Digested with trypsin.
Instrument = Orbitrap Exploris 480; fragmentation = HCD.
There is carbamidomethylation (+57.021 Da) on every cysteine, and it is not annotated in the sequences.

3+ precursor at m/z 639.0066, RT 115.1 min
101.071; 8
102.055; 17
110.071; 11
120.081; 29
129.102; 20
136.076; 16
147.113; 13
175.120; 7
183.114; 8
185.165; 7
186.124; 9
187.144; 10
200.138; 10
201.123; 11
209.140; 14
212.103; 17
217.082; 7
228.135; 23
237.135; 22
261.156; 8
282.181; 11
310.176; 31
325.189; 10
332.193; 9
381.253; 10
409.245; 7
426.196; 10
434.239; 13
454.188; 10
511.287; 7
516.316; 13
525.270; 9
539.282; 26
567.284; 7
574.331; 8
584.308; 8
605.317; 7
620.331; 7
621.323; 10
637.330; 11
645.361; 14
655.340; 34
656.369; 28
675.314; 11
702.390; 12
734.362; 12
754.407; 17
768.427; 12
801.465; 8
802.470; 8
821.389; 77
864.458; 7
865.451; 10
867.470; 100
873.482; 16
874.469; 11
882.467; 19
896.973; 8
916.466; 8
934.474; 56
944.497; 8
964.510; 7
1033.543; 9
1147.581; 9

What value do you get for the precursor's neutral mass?
It is 1913.998 Da, since (m/z − 1.00728) × 3 gives that value.

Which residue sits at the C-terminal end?
K, lysine.

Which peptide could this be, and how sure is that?
QVGADLALNVLSEDTIEK - confident

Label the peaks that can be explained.
y7: 821.39
y8: 934.47
b7: 655.34
b2: 228.14
y4-NH3++: 237.14
y1-H2O: 129.10
b9: 882.47
E immonium: 102.06
y1: 147.11
y6: 734.36
b8: 768.43
b7-H2O: 637.33
b5-NH3: 454.19
b9-NH3: 865.45
a2: 200.14
y10: 1147.58
y9: 1033.54
y8-H2O: 916.47
b6: 584.31
a1: 101.07
b9-H2O: 864.46
b10-NH3: 964.51
y5: 605.32
b6-NH3: 567.28